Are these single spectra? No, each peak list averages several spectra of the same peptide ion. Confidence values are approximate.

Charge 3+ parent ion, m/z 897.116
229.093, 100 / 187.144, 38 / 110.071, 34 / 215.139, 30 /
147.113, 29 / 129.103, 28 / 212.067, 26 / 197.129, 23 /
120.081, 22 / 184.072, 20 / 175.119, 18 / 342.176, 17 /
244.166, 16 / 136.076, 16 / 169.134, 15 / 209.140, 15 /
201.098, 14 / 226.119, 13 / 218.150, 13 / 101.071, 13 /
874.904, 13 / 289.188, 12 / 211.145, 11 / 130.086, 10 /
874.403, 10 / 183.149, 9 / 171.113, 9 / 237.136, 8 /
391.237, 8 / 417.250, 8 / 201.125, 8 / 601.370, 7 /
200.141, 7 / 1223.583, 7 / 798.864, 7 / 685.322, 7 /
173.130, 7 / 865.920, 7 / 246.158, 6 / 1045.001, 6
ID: NNIPVIAQHTGADSASVIFDAIQAAK and a potassium ion in place of a proton (+37.956 Da), position not fixed by the fragments
Probability correct: 0.90
Peak labels:
229.093, 100 = b2 / 187.144, 38 = ? / 110.071, 34 = immonium H / 215.139, 30 = ? /
147.113, 29 = y1 / 129.103, 28 = y1-H2O / 212.067, 26 = b2-NH3 / 197.129, 23 = internal-PV /
120.081, 22 = immonium F / 184.072, 20 = ? / 175.119, 18 = ? / 342.176, 17 = b3 /
244.166, 16 = ? / 136.076, 16 = ? / 169.134, 15 = internal-PV-CO / 209.140, 15 = ? /
201.098, 14 = a2 / 226.119, 13 = ? / 218.150, 13 = y2 / 101.071, 13 = immonium Q /
874.904, 13 = ? / 289.188, 12 = y3 / 211.145, 11 = internal-IP / 130.086, 10 = y1-NH3 /
874.403, 10 = ? / 183.149, 9 = internal-IP-CO / 171.113, 9 = ? / 237.136, 8 = ? /
391.237, 8 = ? / 417.250, 8 = y4 / 201.125, 8 = y2-NH3 / 601.370, 7 = y6 /
200.141, 7 = y2-H2O / 1223.583, 7 = ? / 798.864, 7 = b16-H2O^2+ / 685.322, 7 = b13^2+ /
173.130, 7 = ? / 865.920, 7 = ? / 246.158, 6 = ? / 1045.001, 6 = b20^2+

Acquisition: Sample species: Escherichia coli. Fragmentation technique: HCD.